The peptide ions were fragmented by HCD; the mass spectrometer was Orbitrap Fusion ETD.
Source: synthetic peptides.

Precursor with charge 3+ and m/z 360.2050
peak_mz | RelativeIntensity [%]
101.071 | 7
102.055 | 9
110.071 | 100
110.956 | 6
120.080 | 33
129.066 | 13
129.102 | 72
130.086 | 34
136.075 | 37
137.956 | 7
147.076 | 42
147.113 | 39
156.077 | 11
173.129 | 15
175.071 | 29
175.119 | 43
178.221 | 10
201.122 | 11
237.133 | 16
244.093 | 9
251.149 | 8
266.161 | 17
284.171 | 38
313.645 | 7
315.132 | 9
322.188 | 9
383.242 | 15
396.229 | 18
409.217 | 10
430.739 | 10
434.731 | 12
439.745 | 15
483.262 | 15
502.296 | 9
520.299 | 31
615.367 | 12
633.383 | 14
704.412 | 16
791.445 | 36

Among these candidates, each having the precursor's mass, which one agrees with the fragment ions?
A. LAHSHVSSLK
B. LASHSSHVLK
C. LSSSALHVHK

Answer: C

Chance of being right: 99%
Peak identities: imm(H) 110.071, y1-18 129.102, y1-17 130.086, internal SS-28 147.076, y1 147.113, a2 173.129, internal SS 175.071, b2 201.122, internal HV 237.133, internal LH 251.149, y2-18 266.161, y2 284.171, internal ALH 322.188, y3 383.242, y7^2 396.229, internal SALH 409.217, y8-18^2 430.739, y8^2 439.745, y9^2 483.262, y4 520.299, y5 633.383, y6 704.412, y7 791.445